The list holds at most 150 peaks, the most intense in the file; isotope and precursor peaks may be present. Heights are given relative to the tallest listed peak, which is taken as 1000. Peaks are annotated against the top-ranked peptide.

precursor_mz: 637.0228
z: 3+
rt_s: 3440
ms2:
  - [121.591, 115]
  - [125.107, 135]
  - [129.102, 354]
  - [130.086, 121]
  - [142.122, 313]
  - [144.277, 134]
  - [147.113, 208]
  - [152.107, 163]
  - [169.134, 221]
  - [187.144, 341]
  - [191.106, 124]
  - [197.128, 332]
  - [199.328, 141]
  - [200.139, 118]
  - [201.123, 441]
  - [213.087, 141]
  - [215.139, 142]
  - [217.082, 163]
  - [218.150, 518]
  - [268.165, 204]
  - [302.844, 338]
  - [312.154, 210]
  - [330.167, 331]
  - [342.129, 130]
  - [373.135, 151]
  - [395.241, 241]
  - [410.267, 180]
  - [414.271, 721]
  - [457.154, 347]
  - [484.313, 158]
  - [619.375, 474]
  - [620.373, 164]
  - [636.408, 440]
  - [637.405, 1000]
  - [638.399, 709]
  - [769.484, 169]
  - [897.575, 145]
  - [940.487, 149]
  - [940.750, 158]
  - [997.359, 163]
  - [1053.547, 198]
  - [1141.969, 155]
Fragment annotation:
| m/z | ion |
|---|---|
| 147.113 | y_1 +K |
| 218.150 | y_2 +A |
| 414.271 | y_4 +PV |
| 769.484 | y_7 +ELL |
| 897.575 | y_8 +K |
| 215.139 | b_2 +LT |
| 330.167 | b_3 +D |
| 129.102 | y_1-H2O |
| 130.086 | y_1-NH3 |
| 200.139 | y_2-H2O |
| 201.123 | y_2-NH3 |
| 197.128 | b_2-H2O |
| 312.154 | b_3-H2O |
| 187.144 | a_2 |
| 213.087 | int. PD |
| 217.082 | int. TD |
| 268.165 | int. PVA |
| 342.129 | int. PDE |
| 457.154 | int. PDED |
| 484.313 | int. LKEL |
Ranking:
  LTDIPDEDLKELLPVAK [0.90]
Mods: none
Theoretical neutral mass: 1908.0456 Da
Backbone bonds with an ion: 7 of 16
From protein: Adenosine 5'-monophosphoramidase HNT1 (AFUA_6G12680, Q4WLQ6)
Neutral mass: 1908.047 Da
Stretches of unproven order: L1-T2, I4-L9, E11-L13, P14-V15

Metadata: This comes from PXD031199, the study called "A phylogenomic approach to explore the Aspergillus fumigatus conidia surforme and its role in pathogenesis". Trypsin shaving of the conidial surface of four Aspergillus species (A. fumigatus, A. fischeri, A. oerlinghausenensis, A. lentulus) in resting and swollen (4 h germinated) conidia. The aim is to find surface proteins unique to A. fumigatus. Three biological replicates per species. Recorded for this sample: material: conidial surface peptides (trypsin shaving); medium: potato dextrose agar. Protein cleavage by trypsin. Acquisition was done on Q Exactive HF.